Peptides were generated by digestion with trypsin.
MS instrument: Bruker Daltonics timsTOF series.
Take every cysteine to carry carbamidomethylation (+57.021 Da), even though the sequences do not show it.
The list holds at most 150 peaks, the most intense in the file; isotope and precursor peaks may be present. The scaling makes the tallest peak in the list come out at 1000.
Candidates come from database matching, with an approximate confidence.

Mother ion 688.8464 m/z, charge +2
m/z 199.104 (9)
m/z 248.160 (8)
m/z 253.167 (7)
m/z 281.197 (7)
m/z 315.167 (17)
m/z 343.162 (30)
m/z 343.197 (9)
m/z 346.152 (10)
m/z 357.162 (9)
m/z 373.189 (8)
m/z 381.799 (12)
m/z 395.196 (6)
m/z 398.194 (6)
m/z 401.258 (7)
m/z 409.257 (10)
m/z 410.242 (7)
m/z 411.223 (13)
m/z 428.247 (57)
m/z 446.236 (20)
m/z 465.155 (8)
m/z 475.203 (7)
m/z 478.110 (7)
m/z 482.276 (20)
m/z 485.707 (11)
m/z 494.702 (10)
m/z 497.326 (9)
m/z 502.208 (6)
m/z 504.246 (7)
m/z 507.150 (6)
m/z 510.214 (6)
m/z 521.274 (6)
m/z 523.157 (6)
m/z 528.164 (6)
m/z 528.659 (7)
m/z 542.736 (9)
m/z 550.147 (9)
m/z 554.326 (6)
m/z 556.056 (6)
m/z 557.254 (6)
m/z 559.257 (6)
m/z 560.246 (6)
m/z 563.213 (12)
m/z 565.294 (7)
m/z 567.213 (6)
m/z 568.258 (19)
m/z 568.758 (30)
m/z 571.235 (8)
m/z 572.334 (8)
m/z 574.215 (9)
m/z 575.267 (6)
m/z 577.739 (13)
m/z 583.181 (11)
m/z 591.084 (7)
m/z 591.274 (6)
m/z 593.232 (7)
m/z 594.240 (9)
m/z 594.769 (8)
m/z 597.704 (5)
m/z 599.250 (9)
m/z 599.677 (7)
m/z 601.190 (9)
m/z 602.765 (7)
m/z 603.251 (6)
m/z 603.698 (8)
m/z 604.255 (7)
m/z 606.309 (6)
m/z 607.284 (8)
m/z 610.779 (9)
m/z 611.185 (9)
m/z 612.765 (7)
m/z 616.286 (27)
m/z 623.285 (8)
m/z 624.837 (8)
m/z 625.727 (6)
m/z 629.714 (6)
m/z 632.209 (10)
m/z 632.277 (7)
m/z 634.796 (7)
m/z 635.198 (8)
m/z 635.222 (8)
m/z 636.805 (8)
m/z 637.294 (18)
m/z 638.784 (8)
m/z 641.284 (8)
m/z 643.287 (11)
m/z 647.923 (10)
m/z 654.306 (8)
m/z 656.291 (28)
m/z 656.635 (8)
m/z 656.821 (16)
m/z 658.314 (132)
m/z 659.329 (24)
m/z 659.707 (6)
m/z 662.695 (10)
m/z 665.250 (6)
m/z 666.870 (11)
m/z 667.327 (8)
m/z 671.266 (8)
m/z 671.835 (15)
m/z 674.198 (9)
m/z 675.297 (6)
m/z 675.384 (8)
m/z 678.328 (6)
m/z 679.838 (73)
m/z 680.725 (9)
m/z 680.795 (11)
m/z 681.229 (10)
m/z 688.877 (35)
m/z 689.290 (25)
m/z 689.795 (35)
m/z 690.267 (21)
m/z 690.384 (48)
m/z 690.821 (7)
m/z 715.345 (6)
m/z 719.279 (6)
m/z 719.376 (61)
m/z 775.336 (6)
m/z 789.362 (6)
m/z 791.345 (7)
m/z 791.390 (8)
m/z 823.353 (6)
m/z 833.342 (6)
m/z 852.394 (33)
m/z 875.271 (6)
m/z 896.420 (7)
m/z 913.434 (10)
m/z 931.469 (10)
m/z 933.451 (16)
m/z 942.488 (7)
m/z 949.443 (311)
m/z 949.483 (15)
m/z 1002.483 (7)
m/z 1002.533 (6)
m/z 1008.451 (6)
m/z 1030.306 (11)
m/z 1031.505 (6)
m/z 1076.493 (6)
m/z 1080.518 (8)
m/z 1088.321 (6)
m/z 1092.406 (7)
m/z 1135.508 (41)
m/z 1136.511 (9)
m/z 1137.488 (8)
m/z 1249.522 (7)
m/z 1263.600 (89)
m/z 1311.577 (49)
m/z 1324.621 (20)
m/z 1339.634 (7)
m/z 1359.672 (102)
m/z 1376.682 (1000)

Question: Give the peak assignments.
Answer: y4 at 446.236; y6 +PD at 658.314; y7 2+ +H at 398.194; y8 +G at 852.394; y9 +P at 949.443; y11 +GE at 1135.508; y11 2+ at 568.258; y12 +K at 1263.600; b4 at 428.247; b7 +PGH at 719.376; b9 +PD at 931.469; b10 +A at 1002.483; y6-NH3 at 641.284; y11-H2O 2+ at 559.257; b3-H2O at 281.197; b4-H2O at 410.242; b4-NH3 at 411.223; b6-NH3 at 565.294; precursor-H2O 2+ at 679.838; precursor at 1376.682; internal KGE at 315.167; y11 isotope at 1136.511

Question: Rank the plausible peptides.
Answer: LKGEPGHPDAEAR, 0.99

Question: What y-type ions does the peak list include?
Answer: y4, y6, y7, y8, y9, y11 and y12.

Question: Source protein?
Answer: D-galactose/methyl-galactoside binding periplasmic protein MglB (mglB, P0AEE5, Escherichia coli), residues 169 to 181.